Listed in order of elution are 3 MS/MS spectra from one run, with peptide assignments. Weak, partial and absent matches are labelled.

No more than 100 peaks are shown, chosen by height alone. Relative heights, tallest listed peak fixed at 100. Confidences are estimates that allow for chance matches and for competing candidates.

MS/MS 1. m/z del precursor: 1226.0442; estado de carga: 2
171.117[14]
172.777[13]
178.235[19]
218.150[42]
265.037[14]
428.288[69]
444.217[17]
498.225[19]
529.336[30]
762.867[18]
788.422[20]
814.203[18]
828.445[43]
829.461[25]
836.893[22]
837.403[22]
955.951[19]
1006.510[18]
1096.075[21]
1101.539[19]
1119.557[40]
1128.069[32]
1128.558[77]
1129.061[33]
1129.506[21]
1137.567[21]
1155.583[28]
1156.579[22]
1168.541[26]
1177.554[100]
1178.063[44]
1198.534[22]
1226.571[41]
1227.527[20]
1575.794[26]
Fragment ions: y2 +AK (218.150), y4 +PI (428.288), y5 +T (529.336), y8 +PSD (828.445), y11 +PTE (1155.583), y15²⁺ (836.893), b4 (444.217), b10 (1129.506), y11-H2O (1137.567), b11-H3PO4 (1198.534), y11 13C (1156.579)
Top candidate: LDNTPAS(+79.97)PPRS(+79.97)PTEPSDTPIAK, moderate, 70% / LDNT(+79.97)PASPPRS(+79.97)PTEPSDTPIAK, very low, 15% / anything else, very low, 15%
From protein: Transforming acidic coiled-coil-containing protein 2 (Tacc2, Q9JJG0); Residues: 504-525

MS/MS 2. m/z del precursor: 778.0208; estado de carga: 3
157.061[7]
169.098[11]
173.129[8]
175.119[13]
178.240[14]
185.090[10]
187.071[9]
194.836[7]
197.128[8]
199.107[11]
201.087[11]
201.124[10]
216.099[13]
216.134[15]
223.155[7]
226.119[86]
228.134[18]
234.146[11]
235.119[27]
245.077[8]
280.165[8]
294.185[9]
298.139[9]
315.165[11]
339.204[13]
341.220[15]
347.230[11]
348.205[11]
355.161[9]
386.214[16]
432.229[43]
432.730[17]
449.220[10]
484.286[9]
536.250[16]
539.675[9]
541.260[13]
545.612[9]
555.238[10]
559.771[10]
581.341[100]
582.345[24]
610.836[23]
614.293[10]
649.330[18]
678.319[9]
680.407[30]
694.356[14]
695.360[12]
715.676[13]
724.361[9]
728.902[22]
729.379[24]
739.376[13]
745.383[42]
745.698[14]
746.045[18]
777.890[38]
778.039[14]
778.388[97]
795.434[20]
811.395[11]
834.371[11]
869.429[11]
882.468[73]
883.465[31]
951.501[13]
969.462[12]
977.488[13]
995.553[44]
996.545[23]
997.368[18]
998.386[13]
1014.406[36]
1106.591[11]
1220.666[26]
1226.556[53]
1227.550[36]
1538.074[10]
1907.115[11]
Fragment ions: y2 +SK (234.146), y3 +I (347.230), y4 +H (484.286), y5 +P (581.341), y6 +V (680.407), y7 +D (795.434), y8 +S (882.468), y9 +I (995.553), y11 +PQ (1220.666), y11²⁺ (610.836), b2 +LN (228.134), b3 +S (315.165), y2-H2O (216.134), y10-NH3 (1106.591), b3-NH3 (298.139), b5-NH3 (555.238), b9-H3PO4 (1014.406), internal PQI (339.204), internal PHI (348.205), internal EPQ (355.161), internal PQISD (541.260), y5 13C (582.345), y8 13C (883.465)
Top candidate: LNSQES(+79.97)DEEPQISDVPHISK, high, 90% / LNS(+79.97)QESDEEPQISDVPHISK, very low, 10%
Precursor mass error: +5.9 ppm; From protein: Microtubule-actin cross-linking factor 1, isoforms 1/2/3/4 (Macf1, Q9QXZ0); Residues: 3080-3099

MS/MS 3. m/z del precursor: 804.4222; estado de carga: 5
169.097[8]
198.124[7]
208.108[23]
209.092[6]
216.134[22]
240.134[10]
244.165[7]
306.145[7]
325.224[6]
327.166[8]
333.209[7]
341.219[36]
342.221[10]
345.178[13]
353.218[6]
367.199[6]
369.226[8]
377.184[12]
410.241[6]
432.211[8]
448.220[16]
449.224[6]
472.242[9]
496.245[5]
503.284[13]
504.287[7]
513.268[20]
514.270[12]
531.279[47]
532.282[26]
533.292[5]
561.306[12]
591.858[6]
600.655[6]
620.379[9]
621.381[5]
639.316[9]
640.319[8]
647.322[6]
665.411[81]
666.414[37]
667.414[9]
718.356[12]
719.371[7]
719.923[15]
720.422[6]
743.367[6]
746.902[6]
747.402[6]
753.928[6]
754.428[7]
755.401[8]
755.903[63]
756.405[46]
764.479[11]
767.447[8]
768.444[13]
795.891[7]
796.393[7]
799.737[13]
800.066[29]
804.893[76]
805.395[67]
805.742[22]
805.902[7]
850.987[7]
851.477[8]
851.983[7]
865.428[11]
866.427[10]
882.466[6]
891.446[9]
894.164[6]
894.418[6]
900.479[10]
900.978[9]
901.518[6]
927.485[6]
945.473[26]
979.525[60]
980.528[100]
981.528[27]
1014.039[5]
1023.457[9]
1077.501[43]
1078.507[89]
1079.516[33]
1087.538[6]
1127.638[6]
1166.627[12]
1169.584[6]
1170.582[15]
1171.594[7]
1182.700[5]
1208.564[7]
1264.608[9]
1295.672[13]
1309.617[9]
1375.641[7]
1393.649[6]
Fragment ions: y3 +PPR (369.226), y6 +PAK (665.411), y6²⁺ (333.209), y7 +V (764.479), y11²⁺ (591.858), y15-H3PO4²⁺ (753.928), y17-H3PO4²⁺ (850.987), b2-H2O (208.108), b2-NH3 (209.092), b3-NH3 (306.145), b4-NH3 (377.184), b5-NH3 (448.220), b6-NH3 (561.306), a2 (198.124), b5-NH3 13C (449.224), y6 13C (666.414), y6 13C2 (667.414), y15-H3PO4²⁺ 13C (754.428)
Top candidate: QPPAALIKPASS(+79.97)PPSQSASPVKPPS(+79.97)PGTPALHVPAKPPR, very low, 20% / QPPAALIKPASS(+79.97)PPSQSASPVKPPSPGT(+79.97)PALHVPAKPPR, very low, 10% / QPPAALIKPASSPPSQSAS(+79.97)PVKPPS(+79.97)PGTPALHVPAKPPR, very low, 5% / anything else, moderate, 65%

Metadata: This sample is of Mus musculus origin. Conditions of this sample: strain: C57; material: sensorimotor cortex homogenate; treatment: monomeric alpha-synuclein (control); time: 3 months post-injection; extract: phosphopeptide enrichment (PolyMAC). The digest was prepared with trypsin. Run on Orbitrap Fusion Lumos, fragmented with HCD.